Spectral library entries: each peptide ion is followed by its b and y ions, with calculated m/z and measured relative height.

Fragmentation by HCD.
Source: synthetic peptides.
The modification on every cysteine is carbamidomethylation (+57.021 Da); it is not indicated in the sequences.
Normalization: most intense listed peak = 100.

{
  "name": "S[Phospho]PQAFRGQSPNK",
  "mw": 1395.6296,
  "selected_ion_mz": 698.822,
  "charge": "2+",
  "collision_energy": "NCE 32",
  "mz_values": [147.113,261.156,358.208,393.117,445.241,502.767,566.797,615.323,630.321,786.422,933.490,952.404,1004.527,1039.436,1132.586,1250.531],
  "intensity_values": [6,4,25,6,10,4,13,100,5,4,11,3,40,6,4,2],
  "annotation": ["y1","y2","y3","b3","y4","y9(2+)","y10(2+)","y11(2+)","y6","y7","y8","b8","y9","b9","y10","b11"]
}

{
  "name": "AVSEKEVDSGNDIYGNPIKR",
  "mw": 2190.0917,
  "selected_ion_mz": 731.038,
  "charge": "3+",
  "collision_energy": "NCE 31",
  "mz_values": [171.113,175.119,258.145,342.711,387.187,424.243,480.785,513.351,515.282,538.298,616.276,627.394,644.325,684.415,743.393,774.394,838.916,847.478,858.420,902.963,960.562,967.484,1011.000,1075.589,1231.544],
  "intensity_values": [24,16,8,4,4,20,12,24,8,4,12,8,8,56,12,8,20,100,16,8,12,8,20,8,36],
  "annotation": ["b2","y1","b3","y6(2+)","b4","y7(2+)","y8(2+)","y4","b5","y9(2+)","b12(2+)","y5","b6","y6","b7","y14(2+)","y15(2+)","y7","b8","y16(2+)","y8","y17(2+)","y18(2+)","y9","b12"]
}

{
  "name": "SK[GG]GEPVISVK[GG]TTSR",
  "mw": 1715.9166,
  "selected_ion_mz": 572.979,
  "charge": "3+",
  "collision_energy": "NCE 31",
  "mz_values": [175.119,262.151,307.151,330.177,353.696,356.685,363.199,403.230,446.746,456.743,464.246,503.288,516.241,601.349,613.294,706.384,712.362,805.453,825.446,892.485,912.479,1005.569,1011.547],
  "intensity_values": [5,6,16,9,20,7,13,21,24,4,52,14,32,27,18,80,92,33,23,100,8,34,5],
  "annotation": ["y1","y2","b5(2+)","b2","y5(2+)","b6(2+)","y3","y6(2+)","y7(2+)","b8(2+)","y4","y8(2+)","b4","y10(2+)","b5","y5","b6","y6","b7","y7","b8","y8","b9"]
}

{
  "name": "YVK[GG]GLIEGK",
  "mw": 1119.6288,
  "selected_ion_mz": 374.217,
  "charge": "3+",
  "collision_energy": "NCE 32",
  "mz_values": [147.113,204.134,223.634,253.142,263.139,333.177,429.756,446.261,505.277,559.345,562.298,616.366,675.382,858.504],
  "intensity_values": [27,100,5,2,19,61,4,44,3,8,1,38,4,1],
  "annotation": ["y1","y2","y4(2+)","b3(2+)","b2","y3","y7(2+)","y4","b3","y5","b4","y6","b5","y7"]
}